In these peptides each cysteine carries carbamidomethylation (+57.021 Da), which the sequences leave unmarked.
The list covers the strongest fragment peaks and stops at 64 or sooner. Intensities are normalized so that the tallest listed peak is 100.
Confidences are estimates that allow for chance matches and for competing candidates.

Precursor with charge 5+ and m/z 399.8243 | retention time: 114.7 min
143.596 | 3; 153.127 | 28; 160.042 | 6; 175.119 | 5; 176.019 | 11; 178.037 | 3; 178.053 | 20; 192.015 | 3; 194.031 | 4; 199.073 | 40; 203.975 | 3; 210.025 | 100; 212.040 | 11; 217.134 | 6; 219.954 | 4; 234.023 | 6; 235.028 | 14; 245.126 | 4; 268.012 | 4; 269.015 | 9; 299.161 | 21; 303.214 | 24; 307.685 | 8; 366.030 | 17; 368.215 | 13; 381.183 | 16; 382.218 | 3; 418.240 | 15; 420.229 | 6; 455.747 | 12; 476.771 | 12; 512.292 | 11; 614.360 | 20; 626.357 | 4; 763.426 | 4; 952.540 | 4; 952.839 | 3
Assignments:
m/z 175.119: y1 +R
m/z 303.214: y2 +K
m/z 418.240: y3 +D
m/z 614.360: y5 +PV
m/z 307.685: y5(2+)
m/z 626.357: b6
m/z 763.426: b7 +H
m/z 382.218: b7(2+)
m/z 455.747: b8(2+) +F
m/z 512.292: b9(2+) +L
m/z 143.596: y2-NH3(2+)
Matches:
1. AGIREVHFLPFNPVDKR [99%]
Backbone bonds with an ion: 8 of 16 | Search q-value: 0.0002 | Precursor neutral mass: 1994.085 Da | Order not fixed by the main ion series: A1-V6, P10-N12, P13-V14

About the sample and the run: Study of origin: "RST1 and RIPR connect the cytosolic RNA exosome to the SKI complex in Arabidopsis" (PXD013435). The sample comes from Arabidopsis thaliana. Sample details: strain: Col-0; material: flower buds. For digestion, trypsin was used. Instrument | Q Exactive.